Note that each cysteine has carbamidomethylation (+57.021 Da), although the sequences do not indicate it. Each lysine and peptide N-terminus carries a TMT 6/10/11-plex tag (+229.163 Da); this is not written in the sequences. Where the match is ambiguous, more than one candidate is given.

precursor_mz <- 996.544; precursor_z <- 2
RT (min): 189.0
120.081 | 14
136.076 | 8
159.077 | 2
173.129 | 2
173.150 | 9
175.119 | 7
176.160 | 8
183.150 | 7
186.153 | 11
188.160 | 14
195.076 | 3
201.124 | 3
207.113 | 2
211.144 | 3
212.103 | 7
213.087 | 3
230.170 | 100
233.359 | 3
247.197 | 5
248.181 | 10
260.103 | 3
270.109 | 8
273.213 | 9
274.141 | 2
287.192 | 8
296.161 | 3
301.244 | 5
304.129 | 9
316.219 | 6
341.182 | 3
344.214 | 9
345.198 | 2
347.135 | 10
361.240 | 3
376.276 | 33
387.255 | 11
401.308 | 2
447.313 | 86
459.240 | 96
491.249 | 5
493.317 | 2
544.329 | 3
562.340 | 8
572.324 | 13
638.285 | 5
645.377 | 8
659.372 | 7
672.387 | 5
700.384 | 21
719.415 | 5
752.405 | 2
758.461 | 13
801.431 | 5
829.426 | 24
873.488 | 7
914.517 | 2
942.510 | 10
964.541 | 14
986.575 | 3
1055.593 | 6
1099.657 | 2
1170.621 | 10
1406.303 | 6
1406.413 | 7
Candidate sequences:
1) GGDIQELIDIM[Oxidation]DAK (firm)
Formula: C80[13C]8H148N18[15N]2O29S | Calculated monoisotopic mass: 1991.0651 Da | Share of listed intensity explained: 68% | Cleavages seen: 12 of 13 | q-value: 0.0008 | Protein: Pyruvate kinase (EMIHUDRAFT_439215, R1EEU6) | Location: 334-347
Annotated peaks: 230.170 (tag ion), 287.192 (b1), 316.219 (a2), 344.214 (b2), 376.276 (y1), 447.313 (y2), 459.240 (b3), 544.329 (y3-H2O), 562.340 (y3), 572.324 (b4), 645.377 (y4-CH4SO), 672.387 (a5), 700.384 (b5), 758.461 (y5-CH4SO), 801.431 (a6), 829.426 (b6), 873.488 (y6-CH4SO), 914.517 (a7), 942.510 (b7), 964.541 (p-CH4SO++), 986.575 (y7-CH4SO), 1055.593 (b8), 1099.657 (y8-CH4SO), 1170.621 (b9)

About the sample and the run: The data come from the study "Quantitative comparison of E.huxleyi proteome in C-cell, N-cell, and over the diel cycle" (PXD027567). Sample origin: Emiliania huxleyi. The peptides come from proteins digested with trypsin. Fragmentation: HCD; instrument: Q Exactive HF.